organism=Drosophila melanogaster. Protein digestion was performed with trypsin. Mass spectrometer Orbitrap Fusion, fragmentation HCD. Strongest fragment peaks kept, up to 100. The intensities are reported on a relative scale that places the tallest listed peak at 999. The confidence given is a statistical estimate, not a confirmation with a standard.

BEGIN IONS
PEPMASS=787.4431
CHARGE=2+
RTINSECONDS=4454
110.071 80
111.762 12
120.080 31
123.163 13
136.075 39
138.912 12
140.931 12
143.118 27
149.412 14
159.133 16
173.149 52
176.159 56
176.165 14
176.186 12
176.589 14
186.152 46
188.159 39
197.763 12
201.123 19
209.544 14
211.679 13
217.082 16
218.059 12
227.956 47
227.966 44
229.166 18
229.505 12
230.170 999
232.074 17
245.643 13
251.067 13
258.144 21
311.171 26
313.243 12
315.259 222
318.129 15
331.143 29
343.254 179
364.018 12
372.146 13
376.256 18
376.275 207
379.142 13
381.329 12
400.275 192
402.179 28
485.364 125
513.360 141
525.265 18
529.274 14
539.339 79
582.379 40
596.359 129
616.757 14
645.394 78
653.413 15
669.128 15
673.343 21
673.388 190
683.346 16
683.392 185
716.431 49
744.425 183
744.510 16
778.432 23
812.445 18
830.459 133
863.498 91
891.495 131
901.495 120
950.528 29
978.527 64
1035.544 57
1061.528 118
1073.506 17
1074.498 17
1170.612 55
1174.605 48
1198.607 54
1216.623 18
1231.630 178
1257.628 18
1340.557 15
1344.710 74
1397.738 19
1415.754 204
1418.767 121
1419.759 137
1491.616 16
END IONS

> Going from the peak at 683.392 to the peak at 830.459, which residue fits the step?
The separation is 147.067, consistent with phenylalanine (F) at residue mass 147.068.

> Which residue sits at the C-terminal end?
The residue is lysine (K).

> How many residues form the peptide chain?
It contains 10 residues.

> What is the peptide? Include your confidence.
(tmt)-IGLC(cam)AFSGYK(tmt)
Match confidence: 99%
Next best: none found

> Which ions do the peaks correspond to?
immonium F 120.080, immonium Y 136.075, intact tag 230.170, internal C(cam)A 232.074, a1 315.259, internal GLC(cam) 331.143, b1 343.254, y1 376.275, internal C(cam)AF 379.142, b2 400.275, internal GLC(cam)A 402.179, a3 485.364, b3 513.360, y2 539.339, y3 596.359, a4 645.394, b4 673.388, y4 683.392, a5 716.431, b5 744.425, parent-H2O^2 778.432, y5-H2O 812.445, y5 830.459, a6 863.498, b6 891.495, y6 901.495, a7 950.528, b7 978.527, b8 1035.544, y7 1061.528, a9 1170.612, y8 1174.605, b9 1198.607, y9 1231.630

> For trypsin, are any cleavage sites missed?
No, none.

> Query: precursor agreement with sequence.
Theoretical m/z 787.4443; mass error -1.5 ppm.

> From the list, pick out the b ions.
b1, b2, b3, b4, b5, b6, b7, b8 and b9.